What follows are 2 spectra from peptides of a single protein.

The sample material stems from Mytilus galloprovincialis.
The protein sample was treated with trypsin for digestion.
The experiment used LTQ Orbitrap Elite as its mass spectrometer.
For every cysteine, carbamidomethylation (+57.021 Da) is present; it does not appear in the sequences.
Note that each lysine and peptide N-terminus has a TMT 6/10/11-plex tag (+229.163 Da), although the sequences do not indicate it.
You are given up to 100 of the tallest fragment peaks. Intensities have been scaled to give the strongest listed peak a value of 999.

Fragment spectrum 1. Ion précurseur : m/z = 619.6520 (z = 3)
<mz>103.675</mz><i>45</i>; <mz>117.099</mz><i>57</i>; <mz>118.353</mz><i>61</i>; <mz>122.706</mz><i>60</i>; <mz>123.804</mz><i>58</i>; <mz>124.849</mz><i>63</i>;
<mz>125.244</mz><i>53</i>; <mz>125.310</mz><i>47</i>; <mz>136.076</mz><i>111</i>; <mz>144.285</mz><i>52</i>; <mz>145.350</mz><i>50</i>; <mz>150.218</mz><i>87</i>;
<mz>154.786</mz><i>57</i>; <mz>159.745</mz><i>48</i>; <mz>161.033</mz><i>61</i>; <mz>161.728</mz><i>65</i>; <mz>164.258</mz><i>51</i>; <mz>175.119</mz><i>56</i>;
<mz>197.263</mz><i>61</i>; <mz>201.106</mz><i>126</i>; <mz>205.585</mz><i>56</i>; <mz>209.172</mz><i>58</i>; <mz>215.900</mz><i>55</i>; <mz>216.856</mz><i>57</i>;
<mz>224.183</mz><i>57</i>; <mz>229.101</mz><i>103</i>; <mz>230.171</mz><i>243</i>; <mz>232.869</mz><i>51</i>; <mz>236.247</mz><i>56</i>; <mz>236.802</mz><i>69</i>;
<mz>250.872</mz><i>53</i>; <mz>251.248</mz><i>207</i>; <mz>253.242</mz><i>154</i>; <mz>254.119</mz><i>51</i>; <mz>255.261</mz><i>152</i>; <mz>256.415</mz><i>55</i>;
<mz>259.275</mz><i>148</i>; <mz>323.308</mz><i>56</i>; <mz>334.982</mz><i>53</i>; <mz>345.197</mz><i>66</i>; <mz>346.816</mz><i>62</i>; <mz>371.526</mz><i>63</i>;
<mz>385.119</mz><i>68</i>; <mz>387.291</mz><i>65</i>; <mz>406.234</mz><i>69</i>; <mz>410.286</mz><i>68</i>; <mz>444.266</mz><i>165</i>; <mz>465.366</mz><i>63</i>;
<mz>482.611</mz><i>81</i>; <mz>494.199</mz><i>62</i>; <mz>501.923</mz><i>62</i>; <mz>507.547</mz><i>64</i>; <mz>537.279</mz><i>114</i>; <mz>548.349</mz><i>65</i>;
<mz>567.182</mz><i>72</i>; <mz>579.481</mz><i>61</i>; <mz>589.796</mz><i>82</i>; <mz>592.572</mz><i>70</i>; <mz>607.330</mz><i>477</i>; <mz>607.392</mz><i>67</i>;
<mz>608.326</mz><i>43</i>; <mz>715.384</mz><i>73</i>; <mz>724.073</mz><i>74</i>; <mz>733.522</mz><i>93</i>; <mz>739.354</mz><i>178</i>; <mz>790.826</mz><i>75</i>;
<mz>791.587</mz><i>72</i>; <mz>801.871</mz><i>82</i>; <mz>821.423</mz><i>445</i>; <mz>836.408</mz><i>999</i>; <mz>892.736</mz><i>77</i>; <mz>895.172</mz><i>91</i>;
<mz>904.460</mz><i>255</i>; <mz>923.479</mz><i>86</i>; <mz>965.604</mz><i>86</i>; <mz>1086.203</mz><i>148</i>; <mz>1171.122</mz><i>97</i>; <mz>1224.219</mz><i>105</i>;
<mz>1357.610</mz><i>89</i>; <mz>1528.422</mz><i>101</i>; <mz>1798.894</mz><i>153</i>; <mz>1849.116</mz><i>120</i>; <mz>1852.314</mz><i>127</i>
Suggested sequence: DVYVDTVPMAYGAAR
How sure: 99%
Annotated peaks:
y8	836.408
b3	607.330
b5	821.423
b6-18	904.460
whole tag	230.171
y7	739.354
b2	444.266
y5	537.279
Y immonium	136.076
b1	345.197
y1	175.119

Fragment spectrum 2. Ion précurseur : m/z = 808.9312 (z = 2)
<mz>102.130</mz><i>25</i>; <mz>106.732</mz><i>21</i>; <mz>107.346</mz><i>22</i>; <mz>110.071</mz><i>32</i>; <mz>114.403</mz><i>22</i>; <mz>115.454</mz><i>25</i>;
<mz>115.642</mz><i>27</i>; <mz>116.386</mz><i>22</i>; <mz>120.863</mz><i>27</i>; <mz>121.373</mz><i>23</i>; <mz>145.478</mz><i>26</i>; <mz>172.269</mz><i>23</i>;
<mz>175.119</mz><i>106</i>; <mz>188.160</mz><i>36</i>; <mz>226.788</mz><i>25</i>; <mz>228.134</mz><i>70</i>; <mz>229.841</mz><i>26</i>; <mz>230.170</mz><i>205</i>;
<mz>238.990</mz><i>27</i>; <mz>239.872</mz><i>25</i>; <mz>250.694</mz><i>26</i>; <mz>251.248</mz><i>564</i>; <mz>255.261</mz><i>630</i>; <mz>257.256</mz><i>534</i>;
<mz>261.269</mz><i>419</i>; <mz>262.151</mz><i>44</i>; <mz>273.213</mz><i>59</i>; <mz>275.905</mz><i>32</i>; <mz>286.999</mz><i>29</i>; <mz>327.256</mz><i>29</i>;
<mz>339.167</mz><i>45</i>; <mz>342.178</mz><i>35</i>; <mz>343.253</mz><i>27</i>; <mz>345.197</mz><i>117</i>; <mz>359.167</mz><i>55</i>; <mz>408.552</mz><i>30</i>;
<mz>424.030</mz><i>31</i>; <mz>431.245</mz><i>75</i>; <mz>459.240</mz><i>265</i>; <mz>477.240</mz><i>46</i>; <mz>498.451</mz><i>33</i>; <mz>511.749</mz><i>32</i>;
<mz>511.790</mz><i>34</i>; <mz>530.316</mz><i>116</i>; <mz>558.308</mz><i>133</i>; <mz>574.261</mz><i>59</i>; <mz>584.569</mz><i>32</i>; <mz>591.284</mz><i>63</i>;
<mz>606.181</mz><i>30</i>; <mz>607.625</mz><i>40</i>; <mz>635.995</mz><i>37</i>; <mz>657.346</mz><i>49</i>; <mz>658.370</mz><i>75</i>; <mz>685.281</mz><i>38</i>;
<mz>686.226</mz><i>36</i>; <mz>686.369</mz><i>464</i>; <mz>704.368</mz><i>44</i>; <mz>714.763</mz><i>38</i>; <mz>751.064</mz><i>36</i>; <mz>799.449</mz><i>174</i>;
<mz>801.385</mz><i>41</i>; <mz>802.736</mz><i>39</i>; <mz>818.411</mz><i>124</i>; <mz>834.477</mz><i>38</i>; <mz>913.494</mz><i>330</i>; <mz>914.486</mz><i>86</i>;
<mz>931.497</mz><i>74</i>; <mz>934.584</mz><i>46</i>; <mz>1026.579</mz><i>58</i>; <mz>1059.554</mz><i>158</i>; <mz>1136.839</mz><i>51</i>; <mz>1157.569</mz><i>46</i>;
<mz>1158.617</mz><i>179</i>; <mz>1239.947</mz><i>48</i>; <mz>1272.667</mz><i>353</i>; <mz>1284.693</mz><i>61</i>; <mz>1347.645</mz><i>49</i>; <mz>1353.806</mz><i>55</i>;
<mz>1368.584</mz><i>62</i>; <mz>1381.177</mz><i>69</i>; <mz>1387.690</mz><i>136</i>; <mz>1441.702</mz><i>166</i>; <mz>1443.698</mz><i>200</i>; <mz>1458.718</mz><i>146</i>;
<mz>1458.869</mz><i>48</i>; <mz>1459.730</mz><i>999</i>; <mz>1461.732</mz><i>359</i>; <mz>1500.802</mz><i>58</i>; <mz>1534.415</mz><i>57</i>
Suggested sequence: DNVQLNINTNSR
How sure: 99%
Annotated peaks:
b4	686.369
y11	1272.667
b6	913.494
b2	459.240
whole tag	230.170
y10	1158.617
b5	799.449
y9	1059.554
b3	558.308
y7	818.411
b1	345.197
a3	530.316
y1	175.119
a2	431.245
a4	658.370
y8	931.497
y5	591.284
y5-17	574.261
b7	1026.579
y3-17	359.167
y4	477.240
y2	262.151
y6	704.368
y7-17	801.385
internal NVQ	342.178

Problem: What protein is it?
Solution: Hemicentin (MGAL_10B052986, A0A8B6GHQ6).